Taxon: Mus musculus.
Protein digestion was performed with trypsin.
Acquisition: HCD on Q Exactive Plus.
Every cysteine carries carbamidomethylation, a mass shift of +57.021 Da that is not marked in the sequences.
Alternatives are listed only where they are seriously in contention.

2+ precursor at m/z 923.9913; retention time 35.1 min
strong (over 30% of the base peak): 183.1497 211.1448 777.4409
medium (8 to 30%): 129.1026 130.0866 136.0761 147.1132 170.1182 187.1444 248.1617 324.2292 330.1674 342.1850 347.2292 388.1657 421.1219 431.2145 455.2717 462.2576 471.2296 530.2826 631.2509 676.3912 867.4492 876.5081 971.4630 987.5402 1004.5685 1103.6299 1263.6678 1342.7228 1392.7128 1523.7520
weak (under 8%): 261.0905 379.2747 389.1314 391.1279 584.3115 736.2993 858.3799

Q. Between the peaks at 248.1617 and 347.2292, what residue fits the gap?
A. That is a gap of 99.0675, so it matches valine (V) (residue mass 99.0684).

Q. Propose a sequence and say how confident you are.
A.
1. LPLMECVQVTK[+86.0368]DVTK (confidence 90%)

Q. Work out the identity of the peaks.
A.
y1-H2O: 129.10
y1-NH3: 130.09
y1: 147.11
a2: 183.15
b2: 211.14
y2: 248.16
int(ME): 261.09
b3: 324.23
int(K[+86.0368]D): 330.17
int(PLM): 342.19
y3: 347.23
int(CVQ): 388.17
int(MEC): 421.12
int(TK[+86.0368]D): 431.21
b4: 455.27
y4: 462.26
int(PLME): 471.23
int(VTK[+86.0368]D): 530.28
b5: 584.31
y5: 676.39
y6: 777.44
y14 2+: 867.45
y7: 876.51
y8-NH3: 987.54
y8: 1004.57
y9: 1103.63
y10: 1263.67
y11: 1392.71
y12: 1523.75